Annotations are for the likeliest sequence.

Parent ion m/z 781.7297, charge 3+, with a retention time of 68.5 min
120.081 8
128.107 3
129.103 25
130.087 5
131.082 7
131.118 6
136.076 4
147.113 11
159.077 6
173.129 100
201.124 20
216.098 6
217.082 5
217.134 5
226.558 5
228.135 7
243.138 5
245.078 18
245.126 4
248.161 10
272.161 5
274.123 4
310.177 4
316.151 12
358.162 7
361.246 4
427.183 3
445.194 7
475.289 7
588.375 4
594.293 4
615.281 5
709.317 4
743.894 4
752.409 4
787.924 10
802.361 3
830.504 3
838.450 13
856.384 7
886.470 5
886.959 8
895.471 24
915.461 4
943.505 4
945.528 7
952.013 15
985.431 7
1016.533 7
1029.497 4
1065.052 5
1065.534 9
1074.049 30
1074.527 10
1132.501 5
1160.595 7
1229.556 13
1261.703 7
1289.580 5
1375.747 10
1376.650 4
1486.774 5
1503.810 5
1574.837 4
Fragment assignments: imm. F 120.081; y1-H2O 129.103; y1-NH3 130.087; a2 131.082; y1 147.113; b2 159.077; y4-H2O(2+) 245.126; b3 272.161; y5 594.293; y10(2+) 615.281; y6 709.317; y7 856.384; y8 985.431; y9 1132.501; y10 1229.556
Interpretation: SALENKPVKFPFEFDSTQMK
Conf.: 0.90
Modifications: none | Bond coverage: 9 of 19 | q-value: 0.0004 | Protein: Dehydrogenase (Ferpe_2053, H9UF06) | Residues: 339-358 | Precursor neutral mass: 2342.167 Da

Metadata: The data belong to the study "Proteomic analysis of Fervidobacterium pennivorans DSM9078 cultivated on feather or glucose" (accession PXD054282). Origin (species): Fervidobacterium pennivorans DSM 9078. The sample: strain: DSM 9078; genome: CP003260. Peptides were generated by digestion with trypsin. Note that the instrument was Orbitrap Exploris 480.